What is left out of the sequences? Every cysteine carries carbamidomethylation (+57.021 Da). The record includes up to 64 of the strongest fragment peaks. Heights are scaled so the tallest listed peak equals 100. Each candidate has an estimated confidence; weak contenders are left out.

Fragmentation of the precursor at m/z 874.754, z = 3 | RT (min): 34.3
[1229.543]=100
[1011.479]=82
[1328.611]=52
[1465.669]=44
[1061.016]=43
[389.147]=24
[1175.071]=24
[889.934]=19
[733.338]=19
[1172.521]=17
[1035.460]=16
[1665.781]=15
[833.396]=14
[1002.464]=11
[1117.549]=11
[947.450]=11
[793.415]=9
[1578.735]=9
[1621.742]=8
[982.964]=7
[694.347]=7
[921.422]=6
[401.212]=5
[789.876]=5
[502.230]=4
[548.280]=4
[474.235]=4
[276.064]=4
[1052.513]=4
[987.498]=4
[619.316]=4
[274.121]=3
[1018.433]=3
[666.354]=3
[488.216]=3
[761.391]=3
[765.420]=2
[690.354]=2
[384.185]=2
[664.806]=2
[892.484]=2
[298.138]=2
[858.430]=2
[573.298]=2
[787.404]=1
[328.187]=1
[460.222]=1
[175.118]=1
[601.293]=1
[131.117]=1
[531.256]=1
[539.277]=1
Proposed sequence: LCDLVGADISLHVGHNCAAAFPER - 99%
Mods: only the fixed ones
Intensity explained: 91%
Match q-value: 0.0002
Neutral mass: 2621.240 Da
Order taken from the database: L1-C2, P22-E23
Fragment matches:
175.118: y1
274.121: b2
276.064: internal CD
328.187: internal DLV
384.185: y3-17
389.147: b3
401.212: y3
474.235: a4
488.216: internal CDLV
502.230: b4
531.256: y4-17
548.280: y4
601.293: b5
619.316: y5
664.806: y12(2+)
690.354: y6
733.338: y13(2+)
761.391: y7
789.876: y14(2+)
833.396: y15(2+)
889.934: y16(2+)
921.422: y8
947.450: y17(2+)
982.964: y18(2+)
1002.464: b19(2+)
1011.479: y19(2+)
1018.433: y9-17
1035.460: y9
1061.016: y20(2+)
1117.549: y21(2+)
1172.521: y10
1175.071: y22(2+)
1229.543: y11
1328.611: y12
1465.669: y13
1665.781: y15

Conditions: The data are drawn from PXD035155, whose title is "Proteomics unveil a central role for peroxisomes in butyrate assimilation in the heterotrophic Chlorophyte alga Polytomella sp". Taxonomy: Polytomella sp. SAG 198.80. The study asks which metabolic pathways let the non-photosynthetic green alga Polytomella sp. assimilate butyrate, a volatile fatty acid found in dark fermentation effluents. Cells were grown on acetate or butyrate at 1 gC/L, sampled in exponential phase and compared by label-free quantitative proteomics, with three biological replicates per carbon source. Experimental condition: strain: SAG 198.80; material: cells; medium: HBP medium with butyrate (1 gC/L); time: exponential growth phase. Enzymatic digestion was performed using trypsin. Data were collected on Q Exactive HF.